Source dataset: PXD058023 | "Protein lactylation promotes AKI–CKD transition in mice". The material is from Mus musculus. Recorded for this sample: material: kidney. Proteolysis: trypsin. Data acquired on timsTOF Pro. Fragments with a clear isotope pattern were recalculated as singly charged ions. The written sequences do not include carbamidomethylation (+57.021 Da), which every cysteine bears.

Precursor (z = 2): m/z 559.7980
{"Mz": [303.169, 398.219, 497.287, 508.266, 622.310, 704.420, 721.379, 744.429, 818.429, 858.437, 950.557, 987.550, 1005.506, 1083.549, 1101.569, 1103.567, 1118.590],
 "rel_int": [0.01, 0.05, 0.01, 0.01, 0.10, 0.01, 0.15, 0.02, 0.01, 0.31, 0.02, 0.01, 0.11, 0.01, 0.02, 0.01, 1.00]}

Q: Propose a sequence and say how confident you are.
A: IFHVNWFR
Probability: 99%

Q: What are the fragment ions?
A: 1118.590 is p+; 858.437 is y6+; 721.379 is y5+; 1005.506 is y7+; 622.310 is y4+; 398.219 is b3+; 497.287 is b4+; 508.266 is y3+

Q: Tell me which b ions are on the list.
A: b3 and b4.

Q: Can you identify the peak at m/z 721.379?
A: m/z 721.379: y5+, the last 5 residues (VNWFR), charge 1+.

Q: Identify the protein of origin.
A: Phosphoenolpyruvate carboxykinase, cytosolic [GTP] (Pck1, Q9Z2V4), residues 511 to 518; number of other genes with the same peptide: 1.